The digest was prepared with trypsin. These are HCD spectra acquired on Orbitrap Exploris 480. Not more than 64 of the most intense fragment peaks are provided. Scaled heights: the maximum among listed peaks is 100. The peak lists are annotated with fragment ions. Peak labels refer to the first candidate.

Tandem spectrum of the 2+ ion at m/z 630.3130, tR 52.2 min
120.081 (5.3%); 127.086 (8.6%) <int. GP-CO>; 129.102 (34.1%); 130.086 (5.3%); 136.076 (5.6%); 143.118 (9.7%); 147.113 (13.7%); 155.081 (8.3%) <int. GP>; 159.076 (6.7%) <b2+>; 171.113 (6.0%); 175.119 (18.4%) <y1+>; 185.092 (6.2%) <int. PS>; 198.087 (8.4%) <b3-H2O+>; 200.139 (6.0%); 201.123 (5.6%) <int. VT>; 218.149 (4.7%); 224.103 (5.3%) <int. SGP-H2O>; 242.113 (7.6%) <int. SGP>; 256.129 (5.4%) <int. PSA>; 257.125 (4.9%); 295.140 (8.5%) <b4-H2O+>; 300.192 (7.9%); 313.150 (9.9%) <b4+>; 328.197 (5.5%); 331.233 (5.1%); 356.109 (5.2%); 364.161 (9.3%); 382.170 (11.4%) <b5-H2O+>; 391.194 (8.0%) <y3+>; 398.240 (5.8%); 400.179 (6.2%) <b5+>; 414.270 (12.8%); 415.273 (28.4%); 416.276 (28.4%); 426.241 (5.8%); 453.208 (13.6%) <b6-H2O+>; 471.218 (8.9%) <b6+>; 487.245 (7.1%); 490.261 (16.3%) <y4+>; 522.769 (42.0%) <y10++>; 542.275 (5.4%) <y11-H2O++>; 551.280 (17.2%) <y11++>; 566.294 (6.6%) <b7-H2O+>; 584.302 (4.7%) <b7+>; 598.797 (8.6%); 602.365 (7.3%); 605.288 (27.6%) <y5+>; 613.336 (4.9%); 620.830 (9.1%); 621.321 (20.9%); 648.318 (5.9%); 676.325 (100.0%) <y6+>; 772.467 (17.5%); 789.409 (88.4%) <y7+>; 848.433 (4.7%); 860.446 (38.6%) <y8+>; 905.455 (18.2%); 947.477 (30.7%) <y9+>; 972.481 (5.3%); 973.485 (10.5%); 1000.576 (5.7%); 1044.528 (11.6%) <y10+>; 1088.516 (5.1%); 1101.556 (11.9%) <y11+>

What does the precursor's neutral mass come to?
A neutral mass of 1258.611 Da follows from (m/z − 1.00728) × 2.

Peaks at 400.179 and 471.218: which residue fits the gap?
The gap equals 71.039 and corresponds to alanine (A), which has a residue mass of 71.037.

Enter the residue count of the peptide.
The peptide is 13 residues long.

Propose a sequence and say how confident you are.
ASGPSAIADVTDR - very high
Likely interfering peptide: GAAGVGTVTDLDGK (2+), giving y1+ (147.11), b4+ (257.13), y6+ (648.32), y8+ (848.43), y9+ (905.46)